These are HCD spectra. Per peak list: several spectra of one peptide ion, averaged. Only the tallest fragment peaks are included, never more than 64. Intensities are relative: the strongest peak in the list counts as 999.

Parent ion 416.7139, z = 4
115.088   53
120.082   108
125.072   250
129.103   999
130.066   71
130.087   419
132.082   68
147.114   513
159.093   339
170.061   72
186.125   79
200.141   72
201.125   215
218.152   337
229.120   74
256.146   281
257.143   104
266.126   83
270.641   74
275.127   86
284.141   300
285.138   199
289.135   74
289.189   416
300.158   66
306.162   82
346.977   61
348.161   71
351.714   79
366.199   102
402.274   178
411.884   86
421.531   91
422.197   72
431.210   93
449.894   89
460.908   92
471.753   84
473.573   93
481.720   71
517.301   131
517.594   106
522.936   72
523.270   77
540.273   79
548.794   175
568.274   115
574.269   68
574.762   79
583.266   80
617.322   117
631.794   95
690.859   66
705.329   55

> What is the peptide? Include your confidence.
1. PWFHHQEGKDIAAK, 99%

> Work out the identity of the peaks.
120.082: Imm-F, 129.103: y1-H2O, 130.087: y1-NH3, 147.114: y1, 159.093: Imm-W, 186.125: int GK, 200.141: y2-H2O, 201.125: y2-NH3, 218.152: y2, 229.120: int DI, 256.146: a2, 257.143: int FH-CO, 266.126: int HQ, 275.127: int HH, 284.141: b2, 285.138: int FH, 289.189: y3, 300.158: int DIA, 351.714: y7²⁺, 366.199: y10³⁺, 402.274: y4, 411.884: y11³⁺, 421.531: b10³⁺, 422.197: int FHH, 431.210: b3, 460.908: y12³⁺, 471.753: y9-NH3²⁺, 481.720: b7²⁺, 517.301: y5, 522.936: y13³⁺, 523.270: y13³⁺ M+1, 540.273: a4, 548.794: y10²⁺, 568.274: b4, 617.322: y11²⁺, 631.794: b10²⁺, 690.859: y12²⁺, 705.329: b5

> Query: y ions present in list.
y1, y2, y3, y4, y5, y7, y10, y11, y12 and y13.